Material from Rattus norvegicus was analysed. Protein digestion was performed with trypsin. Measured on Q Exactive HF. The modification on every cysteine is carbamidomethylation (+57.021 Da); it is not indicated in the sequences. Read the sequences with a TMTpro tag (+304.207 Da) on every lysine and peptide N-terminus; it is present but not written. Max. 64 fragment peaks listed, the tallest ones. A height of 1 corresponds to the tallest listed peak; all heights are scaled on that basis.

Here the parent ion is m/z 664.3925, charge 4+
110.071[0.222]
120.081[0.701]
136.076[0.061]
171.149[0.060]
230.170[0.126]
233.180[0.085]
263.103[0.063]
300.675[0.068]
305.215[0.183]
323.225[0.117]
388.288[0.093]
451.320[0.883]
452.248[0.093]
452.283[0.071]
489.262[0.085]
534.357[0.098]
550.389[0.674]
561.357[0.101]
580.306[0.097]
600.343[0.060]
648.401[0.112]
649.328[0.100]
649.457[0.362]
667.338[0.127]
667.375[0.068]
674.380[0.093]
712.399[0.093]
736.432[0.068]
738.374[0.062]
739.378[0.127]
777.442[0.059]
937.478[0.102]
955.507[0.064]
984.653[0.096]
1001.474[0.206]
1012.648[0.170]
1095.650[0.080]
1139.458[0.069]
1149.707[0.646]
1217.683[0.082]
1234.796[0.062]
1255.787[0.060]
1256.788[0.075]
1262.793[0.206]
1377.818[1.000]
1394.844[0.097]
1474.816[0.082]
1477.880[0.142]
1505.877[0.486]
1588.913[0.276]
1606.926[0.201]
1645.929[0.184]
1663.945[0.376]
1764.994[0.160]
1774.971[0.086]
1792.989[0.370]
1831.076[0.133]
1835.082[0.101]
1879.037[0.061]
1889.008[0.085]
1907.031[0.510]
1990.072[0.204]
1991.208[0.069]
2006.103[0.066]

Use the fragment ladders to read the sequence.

Taking the precursor at m/z 664.3925 with its charge of 4+, we get a neutral mass of 2653.541 Da.

y ions: C-terminus first, starting mass water plus a proton (19.018):
y1 451.320: +432.302 = K(+304.21)
y2 550.389: +99.069 = V
y3 649.457: +99.068 = V
From: last y ion; to: whole peptide (MH+); difference: 2005.09 = a gap, left open

From a start of one proton (1.007), the b ions read from the N-terminal end:
b(n) 1012.648: +1011.641 = a gap, left open
b(n) 1149.707: +137.059 = H
b(n) 1262.793: +113.086 = L/I
b(n) 1377.818: +115.025 = D
b(n) 1505.877: +128.059 = Q
b(n) 1606.926: +101.049 = T
b(n) 1663.945: +57.019 = G
b(n) 1792.989: +129.044 = E
b(n) 1907.031: +114.042 = N
b(n) 2006.103: +99.072 = V
From the final b ion to the whole peptide (MH+ minus water): 630.43 = a gap, left open

The steps fix <gap 1011.641>HLDQTGENVVVK, where a mass stands for residues that they leave open. Leu and Ile weigh the same, so both are written L.

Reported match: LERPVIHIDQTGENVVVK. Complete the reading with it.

1011.641: (tmtpro)-LERPVI, 1011.640 by calculation
Peptide mass: 2653.541 Da (calculated).

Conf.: confident
Ions assigned: y1+ at 451.32; y2+ at 550.39; y3+ at 649.46; b6+ at 1012.65; b7+ at 1149.71; b8+ at 1262.79; b9+ at 1377.82; b10+ at 1505.88; b11+ at 1606.93; b12+ at 1663.95; b13+ at 1792.99; b14+ at 1907.03; b15+ at 2006.10; b11-H2O+ at 1588.91; b12-H2O+ at 1645.93; b13-H2O+ at 1774.97; b14-H2O+ at 1889.01; a6+ at 984.65; a8+ at 1234.80; a10+ at 1477.88; a13+ at 1764.99; a14+ at 1879.04; imm H at 110.07; intact tag at 305.22
Looks chimeric with: M(ox)AGSAFDFENM(ox)K/3 at m/z 663.33, with b3+ at 580.31; b4+ at 667.34; y3+ at 712.40; b5+ at 738.37